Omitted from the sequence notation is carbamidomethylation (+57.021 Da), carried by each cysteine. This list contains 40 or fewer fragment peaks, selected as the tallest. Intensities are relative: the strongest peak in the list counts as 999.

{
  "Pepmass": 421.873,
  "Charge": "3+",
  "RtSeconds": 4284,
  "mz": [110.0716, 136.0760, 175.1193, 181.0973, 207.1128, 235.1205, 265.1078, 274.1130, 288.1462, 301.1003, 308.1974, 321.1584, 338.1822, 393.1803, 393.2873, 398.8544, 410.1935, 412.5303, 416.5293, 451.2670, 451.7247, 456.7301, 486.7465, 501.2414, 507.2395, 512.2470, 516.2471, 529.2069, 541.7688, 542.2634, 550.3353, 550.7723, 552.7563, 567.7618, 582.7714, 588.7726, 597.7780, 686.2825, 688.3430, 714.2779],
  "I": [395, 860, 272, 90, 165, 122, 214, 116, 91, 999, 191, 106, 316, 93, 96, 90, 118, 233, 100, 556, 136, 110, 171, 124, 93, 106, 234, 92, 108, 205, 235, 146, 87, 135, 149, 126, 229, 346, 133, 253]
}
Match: YQGVDLVIYR + a calcium ion in place of two protons (+37.947 Da) (site open) (high, 90%)
Annotation: 175.12: y1+; 338.18: y2+; 451.27: y3+; 550.34: y4+; 486.75: y8++; 550.77: y9++; 714.28: b6+; 541.77: y9-H2O++; 542.26: y9-NH3++; 321.16: a3+; 686.28: a6+; 136.08: immonium Y

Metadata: The material is from Moorella thermoacetica ATCC 39073. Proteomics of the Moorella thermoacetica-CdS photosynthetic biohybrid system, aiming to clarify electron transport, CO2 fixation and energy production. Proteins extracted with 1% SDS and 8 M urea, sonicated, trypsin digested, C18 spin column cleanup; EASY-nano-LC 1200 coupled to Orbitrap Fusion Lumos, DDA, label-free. Sample conditions: strain: ATCC 39073. The proteins had been digested by trypsin. MS/MS on Orbitrap Fusion Lumos, fragmentation by HCD.